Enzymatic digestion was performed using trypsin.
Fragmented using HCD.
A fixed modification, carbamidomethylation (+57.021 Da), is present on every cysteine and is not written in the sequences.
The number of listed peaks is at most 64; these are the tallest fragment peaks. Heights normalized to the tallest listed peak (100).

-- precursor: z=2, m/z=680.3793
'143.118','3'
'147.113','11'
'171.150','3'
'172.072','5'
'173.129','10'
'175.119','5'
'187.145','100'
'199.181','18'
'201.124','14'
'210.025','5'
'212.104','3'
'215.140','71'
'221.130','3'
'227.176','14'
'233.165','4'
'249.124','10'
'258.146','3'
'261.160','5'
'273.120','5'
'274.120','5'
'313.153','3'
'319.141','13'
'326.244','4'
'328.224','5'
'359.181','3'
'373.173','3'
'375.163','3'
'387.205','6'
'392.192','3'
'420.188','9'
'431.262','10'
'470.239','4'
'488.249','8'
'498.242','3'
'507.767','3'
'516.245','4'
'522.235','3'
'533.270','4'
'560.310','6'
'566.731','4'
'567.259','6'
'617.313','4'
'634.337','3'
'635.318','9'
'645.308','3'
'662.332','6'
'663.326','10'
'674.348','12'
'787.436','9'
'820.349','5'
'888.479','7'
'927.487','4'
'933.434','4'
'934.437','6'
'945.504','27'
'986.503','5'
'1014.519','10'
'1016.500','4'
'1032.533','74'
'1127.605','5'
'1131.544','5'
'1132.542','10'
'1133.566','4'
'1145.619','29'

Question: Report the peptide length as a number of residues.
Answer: The peptide has 13 residues.

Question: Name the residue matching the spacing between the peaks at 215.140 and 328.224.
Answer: Peak-to-peak difference 113.084; matches leucine or isoleucine (L/I), residue mass 113.084.

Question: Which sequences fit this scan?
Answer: TLISGTLNENGIK, firm, 99%

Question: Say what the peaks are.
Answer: y1+ = 147.11, y4+ = 431.26, y5+ = 560.31, y6+ = 674.35, y7+ = 787.44, y8+ = 888.48, y9+ = 945.50, y10+ = 1032.53, y11+ = 1145.62, b2+ = 215.14, b3+ = 328.22, y9-H2O+ = 927.49, y10-H2O+ = 1014.52, y10-H2O++ = 507.77, y11-H2O+ = 1127.61, a2+ = 187.15, internal-NG = 172.07, internal-IS-CO = 173.13, internal-LI-CO = 199.18, internal-IS = 201.12, internal-LI = 227.18, internal-ISG = 258.15

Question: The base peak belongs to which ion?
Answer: m/z: 187.145 | Ion: a2+ | Description: the first 2 residues (TL), charge 1+, minus CO

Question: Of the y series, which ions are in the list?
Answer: y1, y4, y5, y6, y7, y8, y9, y10 and y11.

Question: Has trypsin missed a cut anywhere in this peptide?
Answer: No missed cleavages.

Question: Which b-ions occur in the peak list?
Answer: b2 and b3.